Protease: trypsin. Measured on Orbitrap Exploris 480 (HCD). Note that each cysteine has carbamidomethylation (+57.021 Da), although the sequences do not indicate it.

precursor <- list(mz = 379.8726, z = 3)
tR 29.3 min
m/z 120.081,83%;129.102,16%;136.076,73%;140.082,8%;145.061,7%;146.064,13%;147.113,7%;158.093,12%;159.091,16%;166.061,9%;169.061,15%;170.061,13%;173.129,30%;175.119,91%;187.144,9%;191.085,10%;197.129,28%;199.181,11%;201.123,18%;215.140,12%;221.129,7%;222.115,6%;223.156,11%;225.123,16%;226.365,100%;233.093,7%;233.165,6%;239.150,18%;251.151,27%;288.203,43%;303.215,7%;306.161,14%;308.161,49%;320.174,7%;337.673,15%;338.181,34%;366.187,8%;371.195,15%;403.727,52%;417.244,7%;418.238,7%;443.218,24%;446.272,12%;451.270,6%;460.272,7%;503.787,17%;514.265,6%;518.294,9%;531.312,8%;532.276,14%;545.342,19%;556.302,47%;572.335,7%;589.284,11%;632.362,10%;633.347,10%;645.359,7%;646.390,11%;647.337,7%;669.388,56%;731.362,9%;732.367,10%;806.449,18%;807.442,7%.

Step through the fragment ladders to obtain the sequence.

Taking the precursor at m/z 379.8726 with its charge of 3+, we get a neutral mass of 1136.596 Da.

y series, read from the C-terminus, starting from water plus a proton (19.018):
y1 175.119: +156.101 = R
y2 306.161: +131.042 = M
y3 443.218: +137.057 = H
y4 556.302: +113.084 = L/I
y5 669.388: +113.086 = L/I
y6 806.449: +137.061 = H
Last y -> MH+ (whole peptide): 331.15 = residues left unassigned

Combined: <331.15>HLLHMR. These steps give only the mass of each gap. Read L as L or I.

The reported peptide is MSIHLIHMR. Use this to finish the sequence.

The gap of 331.15 is MSI, calculated 331.157.
Peptide mass: 1136.595 Da (calculated).

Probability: 99%
Ion assignments: y(1)-NH3 (158.093), y(1) (175.119), a(2) (191.085), y(3)^2+ (222.115), y(2) (306.161), internal SIH-H2O (320.174), internal SIH (338.181), y(6)^2+ (403.727), y(3) (443.218), internal SIHL (451.270), y(7)^2+ (460.272), y(8)^2+ (503.787), y(4) (556.302), y(5) (669.388), y(6) (806.449)